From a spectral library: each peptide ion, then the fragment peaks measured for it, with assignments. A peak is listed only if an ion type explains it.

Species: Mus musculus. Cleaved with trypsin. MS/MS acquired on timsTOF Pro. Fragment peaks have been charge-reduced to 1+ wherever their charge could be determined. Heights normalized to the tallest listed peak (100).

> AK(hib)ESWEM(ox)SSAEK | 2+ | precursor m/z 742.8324
286.174 2 b2
415.215 4 b3
521.260 1 y5
668.290 2 y6
797.335 3 y7
799.347 1 b6-H2O
964.409 2 b7
983.415 2 y8
1070.444 9 y9
1199.482 10 y10
1413.618 3 y11
1484.656 100 prec
Probability: 0.90